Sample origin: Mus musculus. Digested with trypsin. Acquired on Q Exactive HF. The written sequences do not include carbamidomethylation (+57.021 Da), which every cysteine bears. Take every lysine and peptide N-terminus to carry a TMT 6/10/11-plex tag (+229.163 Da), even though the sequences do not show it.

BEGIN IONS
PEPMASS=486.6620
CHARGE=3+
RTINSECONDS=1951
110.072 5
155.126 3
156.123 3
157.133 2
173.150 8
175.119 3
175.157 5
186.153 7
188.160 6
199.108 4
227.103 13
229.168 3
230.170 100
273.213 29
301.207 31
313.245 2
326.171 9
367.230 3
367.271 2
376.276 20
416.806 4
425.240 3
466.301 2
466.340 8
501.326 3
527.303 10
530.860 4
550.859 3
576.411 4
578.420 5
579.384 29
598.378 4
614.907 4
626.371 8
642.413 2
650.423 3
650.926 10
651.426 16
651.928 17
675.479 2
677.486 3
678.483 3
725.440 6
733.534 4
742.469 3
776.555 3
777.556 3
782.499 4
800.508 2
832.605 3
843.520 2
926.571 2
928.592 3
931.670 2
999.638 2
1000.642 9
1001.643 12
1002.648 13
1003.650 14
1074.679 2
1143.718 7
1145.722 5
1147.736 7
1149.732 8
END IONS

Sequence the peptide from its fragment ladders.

The precursor has m/z 486.6620 and charge 3+, which gives a neutral mass of 1456.964 Da.

y ladder, starting at 19.018 for water plus a proton, read from the C-terminus:
y1 376.276: +357.258 = K(+229.16)
y2 733.534: +357.258 = K(+229.16)
y3 832.605: +99.071 = V
y4 931.670: +99.065 = V
Intact peptide (MH+) less the final y ion: 526.30 = an unread stretch

Here is the b series, read from the N-terminus and starting from a proton (1.007):
b1 301.207: +300.200 = A with the terminal +229.16
b3 527.303: +226.096 = maybe E + P; order not shown
b4 626.371: +99.068 = V
b5 725.440: +99.069 = V
Mass difference, last b ion to MH+ minus H2O: 714.52 = tentatively K(+229.16) + K(+229.16)

These steps get as far as A<226.096>VVKK, leaving the gaps open.

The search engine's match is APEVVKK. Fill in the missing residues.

PE weighs 226.095, for the gap of 226.096.
Calculated mass 1456.959 Da; observed 1456.964 Da.

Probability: 99%
Annotation:
cleaved tag: 230.170
b1: 301.207
y6++: 579.384
a1: 273.213
y1: 376.276
b3: 527.303
internal PEV: 326.171
y4++: 466.340
b4: 626.371
b5: 725.440
internal PEVVK: 782.499
y5++: 530.860
y3++: 416.806
y2: 733.534
a4: 598.378
y3: 832.605
internal PEVV: 425.240
y2++: 367.271
y4: 931.670